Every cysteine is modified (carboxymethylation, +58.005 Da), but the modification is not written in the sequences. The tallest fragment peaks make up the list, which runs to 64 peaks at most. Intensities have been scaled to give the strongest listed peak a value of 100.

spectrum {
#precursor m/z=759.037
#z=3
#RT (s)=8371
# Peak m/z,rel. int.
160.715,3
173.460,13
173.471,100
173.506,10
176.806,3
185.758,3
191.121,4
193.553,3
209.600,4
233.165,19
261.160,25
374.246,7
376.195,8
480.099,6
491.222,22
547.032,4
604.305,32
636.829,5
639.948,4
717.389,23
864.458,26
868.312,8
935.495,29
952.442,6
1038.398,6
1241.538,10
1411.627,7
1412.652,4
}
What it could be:
  IFLPEDTYM(+15.99)DVAFLLDNSR (0.99)
Modified residues: oxidation on M9; Elemental formula: C103H155N23O33S; Share of listed intensity explained: 51%; Neutral mass: 2274.089 Da; Residues the ladder does not order: I1-F2, P4-D10, N17-R19
Assignments: 233.165 = a2; 261.160 = b2; 374.246 = b3; 376.195 = y3; 491.222 = y4; 604.305 = y5; 717.389 = y6; 864.458 = y7; 935.495 = y8; 1241.538 = b10

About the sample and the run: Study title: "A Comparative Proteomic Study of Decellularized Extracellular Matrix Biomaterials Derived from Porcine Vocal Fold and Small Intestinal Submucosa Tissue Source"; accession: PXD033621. This one is from Sus scrofa. Sample conditions: material: small intestinal submucosa; treatment: decellularized (commercial). The protease used was trypsin. Mass spectrometer used: Orbitrap Fusion.